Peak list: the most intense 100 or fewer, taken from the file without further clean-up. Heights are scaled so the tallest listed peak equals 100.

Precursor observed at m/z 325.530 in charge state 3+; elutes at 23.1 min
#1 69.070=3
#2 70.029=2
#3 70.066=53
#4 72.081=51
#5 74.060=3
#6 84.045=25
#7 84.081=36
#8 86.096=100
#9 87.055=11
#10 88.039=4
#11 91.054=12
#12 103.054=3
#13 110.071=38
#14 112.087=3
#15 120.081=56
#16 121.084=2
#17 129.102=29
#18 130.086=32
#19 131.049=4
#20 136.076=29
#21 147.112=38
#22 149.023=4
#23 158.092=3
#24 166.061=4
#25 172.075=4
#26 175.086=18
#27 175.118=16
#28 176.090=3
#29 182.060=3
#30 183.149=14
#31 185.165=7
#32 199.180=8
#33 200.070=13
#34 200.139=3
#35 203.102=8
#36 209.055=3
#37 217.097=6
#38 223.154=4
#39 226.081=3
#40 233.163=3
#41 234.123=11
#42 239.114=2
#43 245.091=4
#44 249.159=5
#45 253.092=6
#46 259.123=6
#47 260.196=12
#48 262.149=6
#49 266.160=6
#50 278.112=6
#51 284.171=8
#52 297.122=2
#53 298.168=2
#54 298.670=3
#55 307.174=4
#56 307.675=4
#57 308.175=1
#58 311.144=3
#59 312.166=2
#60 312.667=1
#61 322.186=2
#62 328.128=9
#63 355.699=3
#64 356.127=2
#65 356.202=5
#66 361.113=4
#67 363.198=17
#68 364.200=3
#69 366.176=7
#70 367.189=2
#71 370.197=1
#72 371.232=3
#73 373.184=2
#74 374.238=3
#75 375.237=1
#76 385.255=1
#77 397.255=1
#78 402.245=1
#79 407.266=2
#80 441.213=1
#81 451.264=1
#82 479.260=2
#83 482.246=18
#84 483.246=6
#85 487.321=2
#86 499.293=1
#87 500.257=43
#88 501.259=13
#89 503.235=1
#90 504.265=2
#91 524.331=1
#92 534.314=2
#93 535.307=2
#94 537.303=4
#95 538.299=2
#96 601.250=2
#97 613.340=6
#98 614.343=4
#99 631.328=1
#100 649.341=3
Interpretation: VLIDHIHK - 0.98
Modifications: none; Elemental formula: C45H75N13O11; Share of listed intensity explained: 39%; Backbone bonds with an ion: 5 of 7; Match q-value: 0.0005; Measured neutral mass: 973.568 Da
Peak identities:
  72.081 imm(V)
  74.060 y1++
  84.081 imm(K-NH3)
  86.096 imm(L/I)
  88.039 imm(D)
  110.071 imm(H)
  129.102 y1-H2O+
  130.086 y1-NH3+
  147.112 y1+
  185.165 a2+
  266.160 y2-H2O+
  284.171 y2+
  366.176 int IDH
  397.255 y3+
  479.260 int LIDH
  503.235 int DHIH
  534.314 y4+
  631.328 y5-H2O+
  649.341 y5+

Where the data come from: The specimen is from Schistosoma mansoni. Experimental condition: material: male head; time: adult, 45 days after mouse infection; sex: male. The proteins were cleaved with trypsin.